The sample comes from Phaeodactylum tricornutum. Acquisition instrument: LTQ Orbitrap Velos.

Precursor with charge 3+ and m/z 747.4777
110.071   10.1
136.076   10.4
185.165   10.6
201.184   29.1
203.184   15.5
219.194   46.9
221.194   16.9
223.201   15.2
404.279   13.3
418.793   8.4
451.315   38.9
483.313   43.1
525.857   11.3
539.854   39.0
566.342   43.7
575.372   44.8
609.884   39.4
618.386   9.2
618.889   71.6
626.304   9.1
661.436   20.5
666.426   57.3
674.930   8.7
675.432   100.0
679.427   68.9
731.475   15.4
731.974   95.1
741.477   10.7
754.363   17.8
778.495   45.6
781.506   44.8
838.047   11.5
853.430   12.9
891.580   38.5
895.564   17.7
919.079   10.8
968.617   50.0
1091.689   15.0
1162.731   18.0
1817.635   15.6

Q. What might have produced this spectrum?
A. (+304.21)-VK(+304.21)EIASLLVLDK(+304.21)
Chance of being right: 99%
Could also be: none

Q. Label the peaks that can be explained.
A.
- 404.279: b1
- 418.793: b2^2+
- 451.315: y1
- 483.313: b3^2+
- 539.854: b4^2+
- 566.342: y2
- 575.372: b5^2+
- 609.884: b6-H2O^2+
- 618.889: b6^2+
- 666.426: b7-H2O^2+
- 675.432: b7^2+
- 679.427: y3
- 731.974: b8^2+
- 741.477: precursor-H2O^3+
- 778.495: y4
- 781.506: b9^2+
- 838.047: b10^2+
- 891.580: y5
- 895.564: b11^2+
- 919.079: y11^2+
- 1091.689: y7
- 1162.731: y8

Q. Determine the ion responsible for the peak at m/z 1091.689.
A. At m/z 1091.689 the ion is y7, which denotes the last 7 residues (SLLVLDK), charge 1+.

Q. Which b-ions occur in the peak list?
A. b1, b2, b3, b4, b5, b6, b7, b8, b9, b10 and b11.

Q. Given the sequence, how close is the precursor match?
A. The calculated m/z equals 747.4834; accordingly, the error equals -7.6 ppm.

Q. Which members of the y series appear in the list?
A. y1, y2, y3, y4, y5, y7, y8 and y11.